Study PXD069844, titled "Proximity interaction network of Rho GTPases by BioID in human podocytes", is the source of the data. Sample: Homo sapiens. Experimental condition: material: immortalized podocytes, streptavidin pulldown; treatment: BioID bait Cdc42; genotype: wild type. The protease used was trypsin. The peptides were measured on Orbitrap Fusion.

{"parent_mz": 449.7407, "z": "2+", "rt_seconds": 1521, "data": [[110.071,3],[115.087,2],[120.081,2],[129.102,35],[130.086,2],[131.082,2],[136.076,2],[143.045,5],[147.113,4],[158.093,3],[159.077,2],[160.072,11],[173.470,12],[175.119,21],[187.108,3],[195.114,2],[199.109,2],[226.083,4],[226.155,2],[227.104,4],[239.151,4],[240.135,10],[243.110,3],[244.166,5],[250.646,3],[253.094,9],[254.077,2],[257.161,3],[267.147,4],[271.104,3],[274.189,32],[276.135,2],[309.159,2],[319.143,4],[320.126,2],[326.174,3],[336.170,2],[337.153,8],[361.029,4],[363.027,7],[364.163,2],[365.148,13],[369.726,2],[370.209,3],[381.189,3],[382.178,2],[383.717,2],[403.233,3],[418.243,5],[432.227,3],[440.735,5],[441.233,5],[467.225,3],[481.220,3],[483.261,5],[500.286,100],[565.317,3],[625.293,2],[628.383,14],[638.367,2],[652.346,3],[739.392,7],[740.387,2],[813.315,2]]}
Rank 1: NQVGPEVR [0.98]
PTMs: none
Elemental formula: C37H63N13O13
Calculated mass: 897.4668 Da
Precursor mass error: +0.0 ppm
Bonds covered: 5 of 7
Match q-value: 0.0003
Protein match: GON-4-like protein (GON4L, Q3T8J9)
Location: 1997-2004
Measured neutral mass: 897.467 Da
Residues whose order the peaks leave open: N1-Q2, V3-G4
Ions assigned: 500.29 -> y4, 274.19 -> y2, 175.12 -> y1, 483.26 -> y4-17, 441.23 -> precursor-17^2+, 440.74 -> precursor-18^2+, 226.08 -> b2-17, 227.10 -> internal-PE, 257.16 -> y2-17, 381.19 -> b4-18, 243.11 -> b2, 158.09 -> y1-17, 403.23 -> y3, 326.17 -> internal-PEV, 250.65 -> y4^2+, 199.11 -> internal-PE-28, 383.72 -> y7-18^2+, 382.18 -> b4-17, 638.37 -> y6-18, 625.29 -> b6